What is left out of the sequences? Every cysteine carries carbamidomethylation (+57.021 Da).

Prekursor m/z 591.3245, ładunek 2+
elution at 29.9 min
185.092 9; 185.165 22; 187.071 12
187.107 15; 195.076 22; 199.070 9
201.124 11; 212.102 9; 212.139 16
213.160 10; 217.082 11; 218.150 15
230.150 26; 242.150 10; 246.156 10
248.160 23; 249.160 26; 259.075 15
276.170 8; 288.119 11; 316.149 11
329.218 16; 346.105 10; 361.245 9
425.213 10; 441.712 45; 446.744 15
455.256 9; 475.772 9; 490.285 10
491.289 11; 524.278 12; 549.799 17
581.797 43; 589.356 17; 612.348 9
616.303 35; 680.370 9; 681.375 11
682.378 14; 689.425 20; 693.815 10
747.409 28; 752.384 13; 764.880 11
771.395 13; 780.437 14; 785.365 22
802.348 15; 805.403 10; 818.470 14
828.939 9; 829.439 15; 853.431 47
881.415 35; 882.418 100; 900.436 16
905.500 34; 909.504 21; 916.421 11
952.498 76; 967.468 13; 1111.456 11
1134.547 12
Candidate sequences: {"TKVTDIETFK": "90%"}
Chemical formula: C53H88N12O18 | Precursor error: +0.4 ppm | Bonds covered: 3 of 9 | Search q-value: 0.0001 | Neutral mass: 1180.634 Da
Peak labels: 752.384 is y6; 853.431 is y7; 952.498 is y8; 230.150 is b2; 329.218 is b3; 276.170 is y2-H2O; 212.139 is b2-H2O

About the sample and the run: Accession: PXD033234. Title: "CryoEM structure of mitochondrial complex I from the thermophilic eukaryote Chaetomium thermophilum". Taxonomy: Thermochaetoides thermophila. Sample details: material: purified mitochondrial complex I. The digest was prepared with trypsin. Instrument and fragmentation method: Orbitrap Fusion Lumos, HCD.